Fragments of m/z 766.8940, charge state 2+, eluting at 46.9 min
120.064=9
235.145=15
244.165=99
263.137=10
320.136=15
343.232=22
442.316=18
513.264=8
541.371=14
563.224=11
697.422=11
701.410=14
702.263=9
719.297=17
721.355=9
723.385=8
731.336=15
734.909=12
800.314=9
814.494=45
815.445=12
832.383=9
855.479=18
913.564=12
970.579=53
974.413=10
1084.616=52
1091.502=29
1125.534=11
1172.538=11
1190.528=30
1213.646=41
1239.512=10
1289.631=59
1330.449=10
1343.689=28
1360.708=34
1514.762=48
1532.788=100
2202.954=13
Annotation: y2 (244.165), y3 (343.232), y5 (541.371), b5 (563.224), y6 (701.410), b7-NH3 (702.263), b7 (719.297), y7 (814.494), b8 (832.383), y8 (913.564), y9 (970.579), b9-H2O (974.413), y10 (1084.616), b10 (1091.502), b11-H2O (1172.538), y11 (1213.646), b12 (1289.631), y12-NH3 (1343.689), y12 (1360.708), precursor (1532.788)
Match: ATM[Oxidation]ENGVLC[Carbamidomethyl]VVVPK, 99%
Formula: C65H113N17O21S2; Theoretical neutral mass: 1531.7738 Da; Error: -0.3 ppm; Measured neutral mass: 1531.773 Da

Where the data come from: Derived from Gossypium hirsutum. Experimental condition: material: cottonseed meal protein isolate; treatment: gossypol removal (phosphoric acid in ethanol). The proteins were cleaved with trypsin. Which instrument? TripleTOF 6600.